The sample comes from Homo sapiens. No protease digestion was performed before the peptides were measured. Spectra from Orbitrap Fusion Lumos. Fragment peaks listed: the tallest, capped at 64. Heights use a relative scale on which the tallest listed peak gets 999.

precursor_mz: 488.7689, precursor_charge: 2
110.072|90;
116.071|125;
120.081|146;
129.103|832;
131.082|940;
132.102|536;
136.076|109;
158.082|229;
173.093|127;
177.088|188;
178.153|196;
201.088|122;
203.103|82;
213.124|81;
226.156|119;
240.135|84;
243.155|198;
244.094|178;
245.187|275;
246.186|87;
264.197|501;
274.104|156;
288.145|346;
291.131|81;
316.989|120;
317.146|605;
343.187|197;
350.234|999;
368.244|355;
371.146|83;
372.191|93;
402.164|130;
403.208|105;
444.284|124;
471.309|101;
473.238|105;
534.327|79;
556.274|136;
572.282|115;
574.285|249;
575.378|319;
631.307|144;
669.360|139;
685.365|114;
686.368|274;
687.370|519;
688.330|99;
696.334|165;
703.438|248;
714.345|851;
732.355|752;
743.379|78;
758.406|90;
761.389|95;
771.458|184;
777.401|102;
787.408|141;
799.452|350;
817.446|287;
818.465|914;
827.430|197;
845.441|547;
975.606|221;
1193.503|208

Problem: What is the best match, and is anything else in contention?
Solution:
#1 SADQKTTLL (prob. 99%)

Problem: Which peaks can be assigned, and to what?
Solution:
a_2: 131.082
y_1: 132.102
y_2: 245.187
b_3: 274.104
int(DQK): 372.191
b_4: 402.164
int(KTTL): 444.284
int(DQKT): 473.238
y_5: 575.378
b_6: 631.307
y_6: 703.438
b_7-H2O: 714.345
b_7: 732.355
a_8: 817.446
y_7: 818.465
b_8-H2O: 827.430
b_8: 845.441

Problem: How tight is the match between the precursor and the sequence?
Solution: Expected m/z 488.7691; deviation -0.4 ppm.

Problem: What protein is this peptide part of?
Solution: Protein diaphanous homolog 2 (DIAPH2, O60879), residues 869 to 877; number of other genes with the same peptide: 1.